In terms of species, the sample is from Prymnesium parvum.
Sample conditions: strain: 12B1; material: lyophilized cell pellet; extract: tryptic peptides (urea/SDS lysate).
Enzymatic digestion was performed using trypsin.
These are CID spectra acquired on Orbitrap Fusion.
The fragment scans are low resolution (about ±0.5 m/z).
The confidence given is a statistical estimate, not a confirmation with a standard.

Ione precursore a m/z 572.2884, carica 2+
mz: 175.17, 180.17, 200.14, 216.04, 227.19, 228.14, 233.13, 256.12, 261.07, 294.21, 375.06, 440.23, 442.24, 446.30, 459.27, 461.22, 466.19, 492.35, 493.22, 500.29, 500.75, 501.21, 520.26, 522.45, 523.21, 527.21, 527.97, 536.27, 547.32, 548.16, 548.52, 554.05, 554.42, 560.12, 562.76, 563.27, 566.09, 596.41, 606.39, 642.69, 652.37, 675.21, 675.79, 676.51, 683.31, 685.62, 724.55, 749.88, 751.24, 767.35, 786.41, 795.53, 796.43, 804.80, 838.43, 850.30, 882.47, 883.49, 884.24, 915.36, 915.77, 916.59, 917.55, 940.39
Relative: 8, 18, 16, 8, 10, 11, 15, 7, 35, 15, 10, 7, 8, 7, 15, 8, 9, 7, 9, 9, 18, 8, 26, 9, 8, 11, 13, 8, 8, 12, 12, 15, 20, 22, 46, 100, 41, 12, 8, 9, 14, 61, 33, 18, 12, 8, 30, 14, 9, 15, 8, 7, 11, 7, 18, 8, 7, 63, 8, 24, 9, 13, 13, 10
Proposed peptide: LM[+15.9949]SLYPEFK
Estimated probability: 0.98
Mods: oxidation on M2 | Elemental formula: C54H82N10O15S | Bonds covered: 5 of 8 | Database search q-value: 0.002 | Residues the ladder does not order: L1-M2, P6-E7, F8-K9
Annotation:
a2: 233.13
b2: 261.07
y2: 294.21
y7²⁺: 442.24
b4: 461.22
y4: 520.26
precursor-H2O²⁺: 563.27
b5-H2O: 606.39
y5: 683.31
y6: 796.43
b7: 850.30
y7: 883.49